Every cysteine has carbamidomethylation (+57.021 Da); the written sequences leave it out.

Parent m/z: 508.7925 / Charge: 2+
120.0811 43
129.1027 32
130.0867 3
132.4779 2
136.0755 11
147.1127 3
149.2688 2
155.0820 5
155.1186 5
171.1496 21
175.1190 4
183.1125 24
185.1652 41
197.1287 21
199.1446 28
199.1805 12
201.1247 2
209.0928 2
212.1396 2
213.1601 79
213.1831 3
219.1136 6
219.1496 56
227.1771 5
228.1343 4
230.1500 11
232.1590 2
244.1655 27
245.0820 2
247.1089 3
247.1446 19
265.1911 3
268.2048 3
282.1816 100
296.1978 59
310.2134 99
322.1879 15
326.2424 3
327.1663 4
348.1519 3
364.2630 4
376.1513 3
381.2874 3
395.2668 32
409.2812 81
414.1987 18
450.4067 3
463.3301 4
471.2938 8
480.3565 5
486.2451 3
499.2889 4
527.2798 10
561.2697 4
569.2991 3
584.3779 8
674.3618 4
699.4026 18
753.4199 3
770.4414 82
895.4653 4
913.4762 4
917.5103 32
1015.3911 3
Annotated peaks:
ion	m/z
y1	147.1127
y2	244.1655
y4	471.2938
y5	584.3779
y6	699.4026
y7	770.4414
y8	917.5103
b2	247.1446
y1-H2O	129.1027
y1-NH3	130.0867
y7-NH3	753.4199
a2	219.1496
internal ADIN	414.1987
imm(F)	120.0811
Call: VFADINLPK 0.99
PTMs: none
Molecular formula: C48H77N11O13
Monoisotopic mass: 1015.5702 Da
Precursor error: +0.2 ppm
Bond coverage: 7 of 8
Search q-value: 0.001
Protein: Uncharacterized protein LOC113494787 (LOC113494787, A0A7E5VL76)
Protein positions: 668-676
Residues whose order the peaks leave open: N6-L7

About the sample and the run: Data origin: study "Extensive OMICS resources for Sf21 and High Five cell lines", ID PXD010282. The study's record names Spodoptera frugiperda and Trichoplusia ni. Recorded for this sample: strain: High Five; material: cells; extract: tryptic peptides, high pH reversed-phase prefractionated; method: MaxQuant Andromeda peak list, HCD FTMS. Proteins were cut into peptides with trypsin. Charge deconvolution was applied to those fragments whose charge was readable.